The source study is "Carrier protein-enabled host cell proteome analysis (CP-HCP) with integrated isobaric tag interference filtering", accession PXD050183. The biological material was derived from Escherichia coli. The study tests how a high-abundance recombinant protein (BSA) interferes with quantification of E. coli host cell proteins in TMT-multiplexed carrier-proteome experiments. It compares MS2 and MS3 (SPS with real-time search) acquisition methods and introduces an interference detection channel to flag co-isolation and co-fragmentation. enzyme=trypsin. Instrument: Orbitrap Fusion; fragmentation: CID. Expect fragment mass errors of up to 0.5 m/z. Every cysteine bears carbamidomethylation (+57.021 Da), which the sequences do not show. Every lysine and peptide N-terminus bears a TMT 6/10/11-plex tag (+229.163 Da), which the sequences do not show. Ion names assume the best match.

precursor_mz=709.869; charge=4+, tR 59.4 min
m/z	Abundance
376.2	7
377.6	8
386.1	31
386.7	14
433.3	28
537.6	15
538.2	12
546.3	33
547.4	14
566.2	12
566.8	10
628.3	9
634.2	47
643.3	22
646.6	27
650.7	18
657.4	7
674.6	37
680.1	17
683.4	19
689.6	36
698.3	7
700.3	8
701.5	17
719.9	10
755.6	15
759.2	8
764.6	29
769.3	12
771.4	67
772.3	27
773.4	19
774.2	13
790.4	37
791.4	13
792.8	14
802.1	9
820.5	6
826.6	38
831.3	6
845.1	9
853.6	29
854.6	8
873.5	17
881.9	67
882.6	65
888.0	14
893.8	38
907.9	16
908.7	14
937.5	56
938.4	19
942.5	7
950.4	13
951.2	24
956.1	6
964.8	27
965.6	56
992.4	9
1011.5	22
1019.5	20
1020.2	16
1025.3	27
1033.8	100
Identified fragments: 376.2 = y1 | 433.3 = y2 | 546.3 = y3 | 547.4 = y3 13C | 634.2 = y14+++ | 643.3 = b4 | 646.6 = b9++ | 657.4 = y4-NH3 | 689.6 = b15+++ | 700.3 = y10++ | 719.9 = b10++ | 769.3 = b11++ | 771.4 = y5 | 772.3 = y5 13C | 790.4 = b5 | 791.4 = b5 13C | 826.6 = b12++ | 853.6 = y12++ | 881.9 = y13++ | 907.9 = b13++ | 937.5 = b6 | 938.4 = b6 13C | 950.4 = y14++ | 956.1 = b14-H2O++ | 1033.8 = b15++
Possible sequences:
#1 DQVAFFHGCFVNYNHPQLGK (confidence 99%)
Mods: only the fixed ones | Chemical formula: C125[13C]8H192N32[15N]2O33S | Calculated monoisotopic mass: 2835.4321 Da | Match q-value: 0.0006 | Protein: Anaerobic glycerol-3-phosphate dehydrogenase subunit C (glpC, P0A997) | Protein's organism: Escherichia coli | Neutral mass: 2835.447 Da